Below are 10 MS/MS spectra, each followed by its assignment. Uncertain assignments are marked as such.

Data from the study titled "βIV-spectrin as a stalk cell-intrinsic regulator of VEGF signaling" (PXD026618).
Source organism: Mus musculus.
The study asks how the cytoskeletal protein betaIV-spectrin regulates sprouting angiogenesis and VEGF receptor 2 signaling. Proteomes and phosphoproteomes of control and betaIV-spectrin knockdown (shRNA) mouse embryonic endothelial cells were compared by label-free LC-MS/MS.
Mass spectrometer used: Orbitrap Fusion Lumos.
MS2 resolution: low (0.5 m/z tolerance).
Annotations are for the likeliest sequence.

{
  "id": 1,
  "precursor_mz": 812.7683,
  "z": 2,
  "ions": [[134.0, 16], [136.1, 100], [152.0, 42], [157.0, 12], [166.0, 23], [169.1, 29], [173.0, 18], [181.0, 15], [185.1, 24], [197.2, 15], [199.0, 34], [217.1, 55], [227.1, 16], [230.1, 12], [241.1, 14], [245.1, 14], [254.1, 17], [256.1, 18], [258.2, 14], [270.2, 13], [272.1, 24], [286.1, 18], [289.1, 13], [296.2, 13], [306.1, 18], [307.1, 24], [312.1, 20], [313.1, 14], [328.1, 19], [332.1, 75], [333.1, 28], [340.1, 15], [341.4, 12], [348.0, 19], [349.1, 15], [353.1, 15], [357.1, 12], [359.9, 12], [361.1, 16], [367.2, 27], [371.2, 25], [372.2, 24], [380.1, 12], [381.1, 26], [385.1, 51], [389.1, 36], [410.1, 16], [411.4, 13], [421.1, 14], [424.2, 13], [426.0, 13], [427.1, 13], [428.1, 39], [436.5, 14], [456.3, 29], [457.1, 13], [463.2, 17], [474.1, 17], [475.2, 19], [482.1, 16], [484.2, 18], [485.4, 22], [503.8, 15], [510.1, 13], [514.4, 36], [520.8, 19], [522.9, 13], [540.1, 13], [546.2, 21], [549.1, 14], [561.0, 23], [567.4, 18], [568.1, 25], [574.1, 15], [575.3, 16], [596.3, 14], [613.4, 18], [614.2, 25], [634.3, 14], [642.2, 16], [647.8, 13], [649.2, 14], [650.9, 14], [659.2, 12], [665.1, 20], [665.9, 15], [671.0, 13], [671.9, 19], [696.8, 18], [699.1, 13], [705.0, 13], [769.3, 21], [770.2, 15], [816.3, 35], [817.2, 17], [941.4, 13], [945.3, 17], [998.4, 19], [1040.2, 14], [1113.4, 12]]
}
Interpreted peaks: no assignments
Candidate peptides: none found

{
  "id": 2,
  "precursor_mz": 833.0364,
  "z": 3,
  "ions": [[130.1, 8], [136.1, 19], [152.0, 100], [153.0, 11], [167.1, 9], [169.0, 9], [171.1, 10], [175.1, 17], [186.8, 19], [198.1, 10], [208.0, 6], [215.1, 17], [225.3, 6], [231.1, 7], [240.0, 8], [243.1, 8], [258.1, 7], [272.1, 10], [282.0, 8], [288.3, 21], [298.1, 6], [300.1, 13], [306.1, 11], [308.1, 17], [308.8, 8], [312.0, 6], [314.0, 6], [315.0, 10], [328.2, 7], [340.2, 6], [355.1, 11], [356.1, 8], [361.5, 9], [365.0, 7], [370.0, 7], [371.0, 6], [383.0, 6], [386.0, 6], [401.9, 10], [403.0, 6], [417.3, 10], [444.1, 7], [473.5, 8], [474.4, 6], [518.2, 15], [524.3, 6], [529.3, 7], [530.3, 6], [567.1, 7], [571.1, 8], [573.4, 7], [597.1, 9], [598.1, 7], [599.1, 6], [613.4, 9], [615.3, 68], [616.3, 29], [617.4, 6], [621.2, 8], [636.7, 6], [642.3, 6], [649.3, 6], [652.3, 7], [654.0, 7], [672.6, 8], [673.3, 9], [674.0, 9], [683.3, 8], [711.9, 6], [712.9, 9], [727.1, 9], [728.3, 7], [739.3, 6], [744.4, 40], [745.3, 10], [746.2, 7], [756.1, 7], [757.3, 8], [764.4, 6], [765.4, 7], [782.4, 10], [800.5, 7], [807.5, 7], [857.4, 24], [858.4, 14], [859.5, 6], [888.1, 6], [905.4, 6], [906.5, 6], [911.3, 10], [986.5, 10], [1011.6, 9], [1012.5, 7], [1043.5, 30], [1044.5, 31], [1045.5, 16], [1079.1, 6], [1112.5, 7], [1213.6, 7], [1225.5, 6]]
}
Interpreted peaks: 175.1 y1 +R, 288.3 y2 +I, 417.3 y3 +E, 518.2 y4 +T, 615.3 y5 +P, 744.4 y6 +E, 857.4 y7 +I, 986.5 y8 +E, 1043.5 y9 +G, 1213.6 y11 +GL, 198.1 b3-18, 529.3 b11-98^2+, 616.3 y5 iso1, 745.3 y6 iso1, 858.4 y7 iso1
Candidate peptides: {"GSAEGT[+79.9663]SDLEQEGLGEIEPTEIR": 0.35, "GS[+79.9663]AEGTSDLEQEGLGEIEPTEIR": 0.30, "GSAEGTS[+79.9663]DLEQEGLGEIEPTEIR": 0.30}
The site of the modification is ambiguous.

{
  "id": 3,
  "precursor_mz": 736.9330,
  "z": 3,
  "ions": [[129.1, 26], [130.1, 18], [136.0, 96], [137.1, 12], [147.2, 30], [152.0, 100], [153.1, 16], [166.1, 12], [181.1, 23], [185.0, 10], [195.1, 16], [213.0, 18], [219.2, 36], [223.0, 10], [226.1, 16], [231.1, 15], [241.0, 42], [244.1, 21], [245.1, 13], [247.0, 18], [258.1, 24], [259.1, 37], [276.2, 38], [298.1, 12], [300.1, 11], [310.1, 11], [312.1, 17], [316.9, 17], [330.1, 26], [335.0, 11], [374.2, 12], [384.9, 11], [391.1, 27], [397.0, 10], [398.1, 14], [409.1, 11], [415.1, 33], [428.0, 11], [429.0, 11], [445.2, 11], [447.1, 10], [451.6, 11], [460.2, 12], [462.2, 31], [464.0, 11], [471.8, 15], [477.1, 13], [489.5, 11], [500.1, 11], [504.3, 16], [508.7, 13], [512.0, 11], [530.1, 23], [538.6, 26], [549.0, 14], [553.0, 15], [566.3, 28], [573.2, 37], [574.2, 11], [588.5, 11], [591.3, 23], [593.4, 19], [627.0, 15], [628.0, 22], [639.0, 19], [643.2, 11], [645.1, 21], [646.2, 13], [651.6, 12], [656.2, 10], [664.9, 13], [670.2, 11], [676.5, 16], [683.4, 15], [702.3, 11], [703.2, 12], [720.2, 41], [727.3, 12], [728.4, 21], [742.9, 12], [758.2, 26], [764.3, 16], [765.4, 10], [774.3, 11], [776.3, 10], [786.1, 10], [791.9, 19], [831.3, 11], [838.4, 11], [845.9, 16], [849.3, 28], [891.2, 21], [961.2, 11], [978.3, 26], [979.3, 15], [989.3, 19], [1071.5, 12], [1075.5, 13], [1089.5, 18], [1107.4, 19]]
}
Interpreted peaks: 147.2 y1 +K, 276.2 y2 +E, 391.1 y3 +D, 462.2 y4 +A, 591.3 y5 +E, 720.2 y6 +E, 849.3 y7 +E, 978.3 y8 +E, 1107.4 y9 +E, 247.0 b2 +VF, 477.1 b4 +DD, 989.3 b8, 259.1 y2-17, 445.2 y4-17, 573.2 y5-18, 703.2 y6-17, 831.3 y7-18, 219.2 a2, 979.3 y8 iso1
Candidate peptides: {"VFDDDS[+79.9663]DDIEEEEEADEK": 0.99}

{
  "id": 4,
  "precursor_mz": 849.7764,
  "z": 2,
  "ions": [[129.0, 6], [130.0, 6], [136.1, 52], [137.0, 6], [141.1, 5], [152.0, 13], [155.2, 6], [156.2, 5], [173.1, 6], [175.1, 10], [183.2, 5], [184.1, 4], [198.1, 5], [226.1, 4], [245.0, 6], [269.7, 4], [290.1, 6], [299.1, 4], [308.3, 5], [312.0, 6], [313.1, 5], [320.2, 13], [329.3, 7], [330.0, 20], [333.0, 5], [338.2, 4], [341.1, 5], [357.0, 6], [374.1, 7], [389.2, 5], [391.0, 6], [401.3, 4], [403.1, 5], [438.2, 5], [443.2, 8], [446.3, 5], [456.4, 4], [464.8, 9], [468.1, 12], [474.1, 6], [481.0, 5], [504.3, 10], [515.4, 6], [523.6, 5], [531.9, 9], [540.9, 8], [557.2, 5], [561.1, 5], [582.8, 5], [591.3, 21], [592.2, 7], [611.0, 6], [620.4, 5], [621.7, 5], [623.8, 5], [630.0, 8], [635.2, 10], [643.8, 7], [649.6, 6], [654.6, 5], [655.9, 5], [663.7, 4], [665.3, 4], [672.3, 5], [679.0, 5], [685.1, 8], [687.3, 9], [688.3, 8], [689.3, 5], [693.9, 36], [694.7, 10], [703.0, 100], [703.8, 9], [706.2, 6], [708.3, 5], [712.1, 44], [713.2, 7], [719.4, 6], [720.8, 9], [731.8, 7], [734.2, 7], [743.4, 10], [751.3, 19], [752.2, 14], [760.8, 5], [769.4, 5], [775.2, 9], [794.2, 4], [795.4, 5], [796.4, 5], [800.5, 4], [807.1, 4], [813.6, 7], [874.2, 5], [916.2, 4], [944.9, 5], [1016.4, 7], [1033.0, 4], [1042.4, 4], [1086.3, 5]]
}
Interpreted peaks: 175.1 y1 +R, 504.3 y4 +ISE, 591.3 y5 +S, 320.2 b2 +RY, 374.1 y3-17, 775.2 y7-98, 389.2 b3-98, 446.3 b4-98, 129.0 a1, 136.1 immonium Y, 592.2 y5 iso1
Candidate peptides: {"RYS[+79.9663]GS[+79.9663]DS[+79.9663]DSISER": 0.95}

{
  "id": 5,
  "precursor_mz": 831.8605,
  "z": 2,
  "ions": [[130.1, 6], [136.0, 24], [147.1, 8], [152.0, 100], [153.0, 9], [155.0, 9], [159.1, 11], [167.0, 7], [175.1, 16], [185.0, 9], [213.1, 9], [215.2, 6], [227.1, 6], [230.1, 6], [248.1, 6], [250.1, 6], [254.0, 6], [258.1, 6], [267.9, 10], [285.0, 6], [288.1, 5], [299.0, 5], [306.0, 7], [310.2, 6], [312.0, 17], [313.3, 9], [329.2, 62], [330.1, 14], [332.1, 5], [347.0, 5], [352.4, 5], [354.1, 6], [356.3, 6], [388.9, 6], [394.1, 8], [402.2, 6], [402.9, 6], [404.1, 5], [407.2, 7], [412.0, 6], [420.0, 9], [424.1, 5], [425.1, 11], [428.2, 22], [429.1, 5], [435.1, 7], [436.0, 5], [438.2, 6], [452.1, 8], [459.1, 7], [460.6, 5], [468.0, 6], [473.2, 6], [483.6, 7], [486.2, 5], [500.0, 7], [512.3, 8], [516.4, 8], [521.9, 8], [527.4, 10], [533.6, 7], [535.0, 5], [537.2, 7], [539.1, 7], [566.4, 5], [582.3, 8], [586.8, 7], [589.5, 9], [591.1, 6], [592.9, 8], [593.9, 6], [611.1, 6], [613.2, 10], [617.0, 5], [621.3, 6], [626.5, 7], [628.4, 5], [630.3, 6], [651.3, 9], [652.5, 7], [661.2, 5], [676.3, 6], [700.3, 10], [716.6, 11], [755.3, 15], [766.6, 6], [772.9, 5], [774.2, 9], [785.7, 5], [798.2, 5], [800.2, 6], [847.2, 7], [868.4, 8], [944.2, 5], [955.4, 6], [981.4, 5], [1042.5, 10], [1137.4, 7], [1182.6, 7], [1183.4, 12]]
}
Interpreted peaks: 175.1 y1 +R, 329.2 y3 +PG, 428.2 y4 +V, 527.4 y5 +V, 626.5 y6 +V, 755.3 y7 +E, 868.4 y8 +L, 1042.5 y10 +SS, 521.9 y10^2+, 1182.6 y12-98, 285.0 b3-98, 452.1 b4-98, 1137.4 b11-98, 227.1 a2, 429.1 y4 iso1
Candidate peptides: {"SS[+79.9663]QS[+79.9663]ASSLEVVVPGR": 0.50, "S[+79.9663]SQS[+79.9663]ASSLEVVVPGR": 0.40}
The site of the modification is ambiguous.

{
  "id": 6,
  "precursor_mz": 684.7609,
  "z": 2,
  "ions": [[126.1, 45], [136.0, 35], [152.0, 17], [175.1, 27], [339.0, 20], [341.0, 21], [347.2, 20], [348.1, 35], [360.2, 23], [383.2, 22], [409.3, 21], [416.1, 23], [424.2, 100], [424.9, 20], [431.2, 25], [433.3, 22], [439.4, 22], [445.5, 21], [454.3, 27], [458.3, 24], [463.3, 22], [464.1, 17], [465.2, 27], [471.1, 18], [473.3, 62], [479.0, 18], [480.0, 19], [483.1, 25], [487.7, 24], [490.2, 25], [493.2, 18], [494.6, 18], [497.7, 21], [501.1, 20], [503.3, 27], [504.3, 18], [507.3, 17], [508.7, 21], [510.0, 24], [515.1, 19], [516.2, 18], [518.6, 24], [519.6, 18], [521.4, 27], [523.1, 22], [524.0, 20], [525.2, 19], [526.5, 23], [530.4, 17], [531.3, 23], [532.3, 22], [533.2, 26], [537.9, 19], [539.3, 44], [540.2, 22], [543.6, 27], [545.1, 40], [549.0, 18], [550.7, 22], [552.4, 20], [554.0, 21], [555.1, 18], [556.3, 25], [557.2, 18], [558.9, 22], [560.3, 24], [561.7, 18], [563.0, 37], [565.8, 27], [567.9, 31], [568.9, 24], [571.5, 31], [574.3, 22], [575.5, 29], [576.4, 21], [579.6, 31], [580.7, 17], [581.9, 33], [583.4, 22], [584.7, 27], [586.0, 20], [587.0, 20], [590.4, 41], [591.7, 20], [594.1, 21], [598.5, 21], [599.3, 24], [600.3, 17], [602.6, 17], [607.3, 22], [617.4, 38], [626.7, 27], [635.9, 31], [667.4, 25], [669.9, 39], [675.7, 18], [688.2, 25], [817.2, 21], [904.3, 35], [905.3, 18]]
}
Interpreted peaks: 175.1 y1 +R, 347.2 y3 +GD, 571.5 y5 +GS[+79.9663], 454.3 b5, 583.4 b6 +E, 473.3 y5-98, 560.3 y6-98, 617.4 y7-98, 904.3 y10-98, 635.9 precursor-98^2+, 675.7 precursor-18^2+, 905.3 y10-98 iso1
Candidate peptides: {"ATGHSEAGSGS[+79.9663]GDR": 0.90, "ATGHSEAGS[+79.9663]GSGDR": 0.10}
The site of the modification is ambiguous.

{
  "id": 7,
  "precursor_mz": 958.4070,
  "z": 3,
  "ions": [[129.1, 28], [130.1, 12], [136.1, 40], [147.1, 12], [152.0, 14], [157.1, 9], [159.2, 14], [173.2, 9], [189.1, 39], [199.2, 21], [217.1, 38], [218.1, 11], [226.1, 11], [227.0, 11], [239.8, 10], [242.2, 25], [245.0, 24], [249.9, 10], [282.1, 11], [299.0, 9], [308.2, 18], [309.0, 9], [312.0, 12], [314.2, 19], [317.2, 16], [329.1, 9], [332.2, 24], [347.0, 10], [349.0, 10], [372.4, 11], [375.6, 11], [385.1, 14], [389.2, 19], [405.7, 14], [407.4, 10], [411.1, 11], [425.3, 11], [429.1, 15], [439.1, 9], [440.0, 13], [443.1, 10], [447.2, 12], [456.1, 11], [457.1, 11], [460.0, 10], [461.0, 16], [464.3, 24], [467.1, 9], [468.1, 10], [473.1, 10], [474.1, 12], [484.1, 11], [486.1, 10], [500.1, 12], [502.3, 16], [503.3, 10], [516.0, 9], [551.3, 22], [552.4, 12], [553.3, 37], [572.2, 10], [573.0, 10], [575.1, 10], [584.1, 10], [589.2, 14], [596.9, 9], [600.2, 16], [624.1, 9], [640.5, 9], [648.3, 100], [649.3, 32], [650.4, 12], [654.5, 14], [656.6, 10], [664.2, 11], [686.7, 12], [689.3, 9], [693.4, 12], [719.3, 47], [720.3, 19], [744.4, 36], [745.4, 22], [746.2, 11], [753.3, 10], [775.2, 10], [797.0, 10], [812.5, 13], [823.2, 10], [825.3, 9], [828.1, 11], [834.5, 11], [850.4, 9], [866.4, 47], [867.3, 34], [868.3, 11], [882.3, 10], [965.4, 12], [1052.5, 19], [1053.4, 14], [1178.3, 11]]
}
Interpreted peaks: 147.1 y1 +K, 317.2 y3 +GL, 464.3 y4 +F, 551.3 y5 +S, 648.3 y6 +P, 719.3 y7 +A, 866.4 y8 +F, 965.4 y9 +V, 1052.5 y10 +S, 217.1 b2 +SE, 332.2 b3 +D, 407.4 b7^2+, 825.3 b14^2+, 129.1 y1-18, 242.2 y2-18, 429.1 b4-18, 516.0 b5-98, 1178.3 b11-98, 189.1 a2, 447.2 b4 or y4-17, 649.3 y6 iso1, 720.3 y7 iso1, 1053.4 y10 iso1
Candidate peptides: {"SEDDS[+79.9663]AKFDSNEEDTASVFAPSFGLK": 0.55, "SEDDSAKFDS[+79.9663]NEEDTASVFAPSFGLK": 0.40}
The site of the modification is ambiguous.

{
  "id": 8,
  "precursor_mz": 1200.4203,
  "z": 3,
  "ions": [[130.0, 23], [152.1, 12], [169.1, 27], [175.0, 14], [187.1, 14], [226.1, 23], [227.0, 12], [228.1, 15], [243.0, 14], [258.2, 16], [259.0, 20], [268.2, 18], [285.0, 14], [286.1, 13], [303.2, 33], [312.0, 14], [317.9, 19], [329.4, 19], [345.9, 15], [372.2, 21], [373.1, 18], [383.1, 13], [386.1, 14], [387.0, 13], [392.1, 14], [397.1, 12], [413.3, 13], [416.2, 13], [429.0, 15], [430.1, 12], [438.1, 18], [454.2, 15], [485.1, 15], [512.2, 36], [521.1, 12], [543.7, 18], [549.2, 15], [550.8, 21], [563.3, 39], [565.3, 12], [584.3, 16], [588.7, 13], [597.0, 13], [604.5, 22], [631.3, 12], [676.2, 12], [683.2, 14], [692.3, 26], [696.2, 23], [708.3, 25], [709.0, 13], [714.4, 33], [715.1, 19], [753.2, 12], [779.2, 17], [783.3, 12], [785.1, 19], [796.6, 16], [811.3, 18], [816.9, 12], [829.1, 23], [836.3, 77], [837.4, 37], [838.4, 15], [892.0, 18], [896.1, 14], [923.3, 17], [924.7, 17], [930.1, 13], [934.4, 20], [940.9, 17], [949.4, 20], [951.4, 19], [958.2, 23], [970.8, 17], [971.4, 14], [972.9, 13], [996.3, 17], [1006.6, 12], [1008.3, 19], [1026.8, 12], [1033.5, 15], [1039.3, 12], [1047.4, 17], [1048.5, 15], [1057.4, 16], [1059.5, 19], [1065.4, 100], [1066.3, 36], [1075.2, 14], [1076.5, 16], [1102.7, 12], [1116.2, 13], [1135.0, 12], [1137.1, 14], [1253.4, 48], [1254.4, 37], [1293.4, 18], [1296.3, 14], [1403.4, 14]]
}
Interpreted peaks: no assignments
Candidate peptides: none found

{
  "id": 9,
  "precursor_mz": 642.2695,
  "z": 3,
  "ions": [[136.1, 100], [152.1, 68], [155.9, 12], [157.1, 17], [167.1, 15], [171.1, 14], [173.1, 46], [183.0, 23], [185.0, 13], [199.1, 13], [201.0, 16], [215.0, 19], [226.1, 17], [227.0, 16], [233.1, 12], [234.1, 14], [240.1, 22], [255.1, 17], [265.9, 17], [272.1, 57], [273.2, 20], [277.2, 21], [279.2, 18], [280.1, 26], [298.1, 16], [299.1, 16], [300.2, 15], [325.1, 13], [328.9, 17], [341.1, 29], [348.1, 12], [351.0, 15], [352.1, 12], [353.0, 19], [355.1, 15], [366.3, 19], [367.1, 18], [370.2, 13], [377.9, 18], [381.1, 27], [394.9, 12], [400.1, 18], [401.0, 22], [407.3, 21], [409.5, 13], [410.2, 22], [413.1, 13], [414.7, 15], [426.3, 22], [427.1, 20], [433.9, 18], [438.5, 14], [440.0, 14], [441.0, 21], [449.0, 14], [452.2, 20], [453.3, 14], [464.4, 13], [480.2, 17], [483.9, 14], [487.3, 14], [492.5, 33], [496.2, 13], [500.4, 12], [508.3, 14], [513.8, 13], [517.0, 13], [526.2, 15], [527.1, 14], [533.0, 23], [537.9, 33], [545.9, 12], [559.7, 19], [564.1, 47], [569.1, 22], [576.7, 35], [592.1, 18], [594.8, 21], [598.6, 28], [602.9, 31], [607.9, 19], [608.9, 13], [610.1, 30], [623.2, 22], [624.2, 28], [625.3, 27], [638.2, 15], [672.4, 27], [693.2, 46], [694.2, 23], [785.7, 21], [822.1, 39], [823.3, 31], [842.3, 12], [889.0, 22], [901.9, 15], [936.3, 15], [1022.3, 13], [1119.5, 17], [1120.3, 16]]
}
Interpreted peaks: 272.1 y2 +PR, 401.0 y3 +E, 564.1 y4 +Y, 693.2 y5 +E, 822.1 y6 +E, 1022.3 y8 +SL, 1119.5 y9 +P, 201.0 b2 +TV, 526.2 b5 +S[+79.9663]AS, 452.2 b8^2+ +S[+79.9663]LP, 341.1 b4-98, 173.1 a2, 610.1 precursor-98^3+, 136.1 immonium Y, 694.2 y5 iso1
Candidate peptides: {"TVS[+79.9663]ASS[+79.9663]LPSLEEYEPR": 0.40, "TVSAS[+79.9663]S[+79.9663]LPSLEEYEPR": 0.15, "T[+79.9663]VSASS[+79.9663]LPSLEEYEPR": 0.15, "TVS[+79.9663]AS[+79.9663]SLPSLEEYEPR": 0.10}
The site of the modification is ambiguous.

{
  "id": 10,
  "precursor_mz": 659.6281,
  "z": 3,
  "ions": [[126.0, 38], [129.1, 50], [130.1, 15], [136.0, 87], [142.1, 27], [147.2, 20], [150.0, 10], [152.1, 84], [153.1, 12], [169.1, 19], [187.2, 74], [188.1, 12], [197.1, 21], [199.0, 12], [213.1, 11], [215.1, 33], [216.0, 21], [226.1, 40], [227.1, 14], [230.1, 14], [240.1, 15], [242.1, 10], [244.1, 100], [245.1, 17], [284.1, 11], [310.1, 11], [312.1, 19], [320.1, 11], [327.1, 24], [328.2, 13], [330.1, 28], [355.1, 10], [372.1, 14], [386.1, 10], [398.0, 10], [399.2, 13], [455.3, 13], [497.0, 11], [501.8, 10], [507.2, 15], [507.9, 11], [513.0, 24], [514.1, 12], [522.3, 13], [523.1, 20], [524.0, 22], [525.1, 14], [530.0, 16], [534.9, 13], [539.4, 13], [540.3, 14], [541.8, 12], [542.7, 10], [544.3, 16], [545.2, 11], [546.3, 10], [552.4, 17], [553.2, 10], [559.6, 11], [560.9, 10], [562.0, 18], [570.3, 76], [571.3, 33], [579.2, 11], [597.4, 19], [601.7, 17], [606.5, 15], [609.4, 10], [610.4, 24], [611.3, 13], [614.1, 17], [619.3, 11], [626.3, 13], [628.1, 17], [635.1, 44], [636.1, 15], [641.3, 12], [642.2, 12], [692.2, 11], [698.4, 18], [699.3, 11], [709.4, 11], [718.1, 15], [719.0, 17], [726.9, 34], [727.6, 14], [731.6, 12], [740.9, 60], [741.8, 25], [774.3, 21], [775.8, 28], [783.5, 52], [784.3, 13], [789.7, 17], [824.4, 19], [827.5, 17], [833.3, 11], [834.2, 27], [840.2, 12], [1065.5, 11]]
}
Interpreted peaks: no assignments
Candidate peptides: not identified